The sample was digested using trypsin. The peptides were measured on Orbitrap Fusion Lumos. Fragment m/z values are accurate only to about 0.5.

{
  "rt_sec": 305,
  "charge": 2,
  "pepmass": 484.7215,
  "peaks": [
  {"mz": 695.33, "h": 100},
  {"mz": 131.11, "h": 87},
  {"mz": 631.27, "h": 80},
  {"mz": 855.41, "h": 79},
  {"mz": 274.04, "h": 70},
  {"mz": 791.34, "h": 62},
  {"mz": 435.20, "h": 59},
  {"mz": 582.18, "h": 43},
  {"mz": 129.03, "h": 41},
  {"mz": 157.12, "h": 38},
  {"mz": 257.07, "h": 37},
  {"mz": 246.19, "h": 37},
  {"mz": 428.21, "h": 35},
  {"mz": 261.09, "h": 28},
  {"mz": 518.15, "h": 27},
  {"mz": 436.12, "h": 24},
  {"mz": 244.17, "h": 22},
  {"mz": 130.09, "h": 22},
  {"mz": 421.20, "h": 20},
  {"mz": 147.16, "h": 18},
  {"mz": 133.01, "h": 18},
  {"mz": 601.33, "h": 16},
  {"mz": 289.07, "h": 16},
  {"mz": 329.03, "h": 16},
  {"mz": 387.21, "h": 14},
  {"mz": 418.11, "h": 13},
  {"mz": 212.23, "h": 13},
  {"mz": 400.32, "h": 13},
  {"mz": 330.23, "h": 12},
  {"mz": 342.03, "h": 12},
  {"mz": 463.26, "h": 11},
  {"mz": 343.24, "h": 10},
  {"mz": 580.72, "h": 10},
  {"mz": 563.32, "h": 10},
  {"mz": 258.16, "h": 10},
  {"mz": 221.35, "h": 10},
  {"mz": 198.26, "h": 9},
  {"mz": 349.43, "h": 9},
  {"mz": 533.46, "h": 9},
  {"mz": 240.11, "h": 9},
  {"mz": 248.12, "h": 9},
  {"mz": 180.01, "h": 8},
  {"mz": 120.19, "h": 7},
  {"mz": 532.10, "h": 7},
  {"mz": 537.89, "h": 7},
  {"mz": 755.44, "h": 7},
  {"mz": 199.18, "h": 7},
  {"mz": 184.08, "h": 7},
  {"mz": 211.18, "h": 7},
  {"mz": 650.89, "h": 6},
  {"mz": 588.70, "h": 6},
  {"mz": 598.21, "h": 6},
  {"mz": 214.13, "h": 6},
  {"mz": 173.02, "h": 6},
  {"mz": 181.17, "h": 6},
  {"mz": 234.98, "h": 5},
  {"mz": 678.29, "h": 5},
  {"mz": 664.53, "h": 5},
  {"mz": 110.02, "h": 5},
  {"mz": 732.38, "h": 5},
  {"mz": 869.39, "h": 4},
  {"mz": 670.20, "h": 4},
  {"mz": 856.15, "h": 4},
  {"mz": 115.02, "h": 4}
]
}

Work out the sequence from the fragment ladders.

Precursor m/z 484.7215, charge 2+, neutral mass 967.428 Da.

y series, read from the C-terminus, starting from water plus a proton (19.018):
y1 147.16: +128.14 = K/Q
y3 435.20: +288.04 = a gap consistent with C(+57.02) + K/Q
y4 582.18: +146.98 = a mass that would fit F, or M(+15.99)
y5 695.33: +113.15 = L/I
y6 855.41: +160.08 = C(+57.02)
Going from the last y ion to the whole peptide (MH+): 113.03 = L/I

b series, read from the N-terminus, beginning at a proton (1.007):
b2 274.04: +273.03 = a gap consistent with C(+57.02) + L/I, or S + W
b3 387.21: +113.17 = L/I

Reading, N- to C-terminus: LC(cam)L{146.98}{288.04}(K/Q) (unresolved stretches are given as masses). Mass does not tell L from I, so L stands for either.

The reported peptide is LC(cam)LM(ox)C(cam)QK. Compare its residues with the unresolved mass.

- M(ox): calculated 147.035, observed 146.98
- C(cam)Q: calculated 288.089, observed 288.04
Whole peptide: calculated 967.429 Da, measured 967.428.

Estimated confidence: secure, 98%
Matched peaks: y1-H2O at 129.03 | y1 at 147.16 | a2 at 246.19 | y2-H2O at 257.07 | b2 at 274.04 | b3 at 387.21 | y3-NH3 at 418.11 | y6++ at 428.21 | y3 at 435.20 | y3 iso1 at 436.12 | y4 at 582.18 | y5-NH3 at 678.29 | y5 at 695.33 | y6 at 855.41